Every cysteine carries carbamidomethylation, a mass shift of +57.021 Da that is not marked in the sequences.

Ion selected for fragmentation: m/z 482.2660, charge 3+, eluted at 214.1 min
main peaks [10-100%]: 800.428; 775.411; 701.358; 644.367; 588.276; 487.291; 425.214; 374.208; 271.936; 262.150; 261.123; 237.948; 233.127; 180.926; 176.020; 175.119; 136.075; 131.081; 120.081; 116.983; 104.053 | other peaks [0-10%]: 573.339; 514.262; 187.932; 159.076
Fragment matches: y4 588.276; imm(Y) 136.075; y3 425.214; y5 701.358; a2 131.081; PYI internal 374.208; PY internal 261.123; PY-CO internal 233.127; y6 800.428; y2 262.150; PYIL internal 487.291; y1 175.119; b5-H2O 514.262; b2 159.076
Putative peptide: SAPYILVLYYSR
P(correct): 99%
Next best: none found
PTMs: none
Monoisotopic mass: 1443.7762 Da
Organism: Pseudomonas putida

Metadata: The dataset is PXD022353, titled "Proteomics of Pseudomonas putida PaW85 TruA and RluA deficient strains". This sample is of Pseudomonas putida KT2440 origin. The sample: strain: PaW85 (KT2440 isogenic); material: whole cells; genotype: truA deletion; medium: M9 glucose + casamino acids; time: mid-log phase. Protease: trypsin. Spectra were acquired on LTQ Orbitrap XL.